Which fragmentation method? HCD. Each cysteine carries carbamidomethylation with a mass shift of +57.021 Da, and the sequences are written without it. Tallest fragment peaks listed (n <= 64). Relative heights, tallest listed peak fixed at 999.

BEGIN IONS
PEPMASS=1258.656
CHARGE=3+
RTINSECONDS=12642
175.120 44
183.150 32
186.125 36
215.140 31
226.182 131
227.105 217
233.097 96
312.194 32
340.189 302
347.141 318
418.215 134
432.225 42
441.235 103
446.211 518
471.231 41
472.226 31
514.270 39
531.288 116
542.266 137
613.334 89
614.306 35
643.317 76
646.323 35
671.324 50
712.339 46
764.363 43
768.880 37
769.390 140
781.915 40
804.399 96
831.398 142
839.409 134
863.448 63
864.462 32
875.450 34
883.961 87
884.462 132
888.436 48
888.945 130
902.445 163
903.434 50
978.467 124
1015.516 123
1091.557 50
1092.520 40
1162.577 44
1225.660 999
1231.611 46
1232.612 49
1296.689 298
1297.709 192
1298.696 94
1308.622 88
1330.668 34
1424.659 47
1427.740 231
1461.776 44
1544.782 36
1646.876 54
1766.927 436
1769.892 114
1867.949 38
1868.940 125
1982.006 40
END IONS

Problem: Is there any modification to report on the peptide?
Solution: Modifications to report: none.

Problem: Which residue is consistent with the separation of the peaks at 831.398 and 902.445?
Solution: They sit 71.047 apart, and that matches alanine (A) (residue mass 71.037).

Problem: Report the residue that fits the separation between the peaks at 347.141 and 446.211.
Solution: A residue mass of 99.068, that of valine (V), matches the observed gap of 99.070.

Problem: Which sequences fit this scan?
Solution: TMNVPAGPAGGQQVDLASVLTPEIMAPILANADVQER
Chance of being right: 99%
Lower-ranked matches: none found

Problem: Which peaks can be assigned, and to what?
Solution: 175.120 = y1+; 215.140 = int LT; 227.105 = int PE; 233.097 = b2+; 312.194 = int LTP; 340.189 = int PEI; 347.141 = b3+; 418.215 = a4+; 432.225 = y3+; 441.235 = int LTPE; 446.211 = b4+; 471.231 = int PEIM; 514.270 = y4-NH3+; 531.288 = y4+; 542.266 = int PEIMA; 613.334 = y11++; 614.306 = b6+; 646.323 = y5+; 671.324 = b7+; 831.398 = y7+; 839.409 = b9+; 875.450 = y16-NH3++; 883.961 = y16++; 884.462 = y16++ isotope; 902.445 = y8+; 1015.516 = y9+; 1225.660 = y11+; 1296.689 = y12+; 1308.622 = b14+; 1427.740 = y13+; 1766.927 = y16+; 1867.949 = y17+

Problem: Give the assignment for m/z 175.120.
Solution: Peak m/z 175.120 -> y1+: the last residue (R), charge 1+.